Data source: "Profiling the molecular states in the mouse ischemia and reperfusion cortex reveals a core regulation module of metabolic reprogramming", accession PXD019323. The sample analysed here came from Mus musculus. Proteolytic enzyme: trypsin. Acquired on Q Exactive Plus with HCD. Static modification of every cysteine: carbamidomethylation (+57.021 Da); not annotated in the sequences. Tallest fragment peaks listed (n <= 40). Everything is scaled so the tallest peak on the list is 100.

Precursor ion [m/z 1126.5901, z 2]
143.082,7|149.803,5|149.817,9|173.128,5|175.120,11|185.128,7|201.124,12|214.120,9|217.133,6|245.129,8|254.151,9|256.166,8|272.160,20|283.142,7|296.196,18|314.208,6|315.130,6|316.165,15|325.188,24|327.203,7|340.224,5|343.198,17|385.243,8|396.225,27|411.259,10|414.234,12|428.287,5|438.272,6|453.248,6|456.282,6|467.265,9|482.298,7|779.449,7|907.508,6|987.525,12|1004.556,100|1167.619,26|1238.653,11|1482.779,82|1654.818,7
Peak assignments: AA internal at 143.082 | a2 at 173.128 | y1 at 175.120 | LA internal at 185.128 | b2 at 201.124 | AAA internal at 214.120 | PF-CO internal at 217.133 | PF internal at 245.129 | SLA-H2O internal at 254.151 | LAA internal at 256.166 | SLA internal at 272.160 | PGAG internal at 283.142 | b3-H2O at 296.196 | b3 at 314.208 | AAGD internal at 315.130 | PFA internal at 316.165 | LAAA internal at 327.203 | SLAA internal at 343.198 | b4 at 385.243 | a5 at 428.287 | b5-H2O at 438.272 | PGAGGL internal at 453.248 | b5 at 456.282 | y6 at 779.449 | y8 at 907.508 | y9-NH3 at 987.525 | y9 at 1004.556 | y10 at 1167.619 | y11 at 1238.653 | y13 at 1482.779 | y15 at 1654.818
Top candidate: LSLAAAAGDPFAYPGAGGLYK(hib)R, probability 0.85
Modifications: hydroxyisobutyrylation on K21
Intensity explained: 81%
Backbone bonds with an ion: 12 of 21
Protein: SRC kinase signaling inhibitor 1 (Srcin1, A0A571BG39)
Protein positions: 409-430
Protein's organism: Mus musculus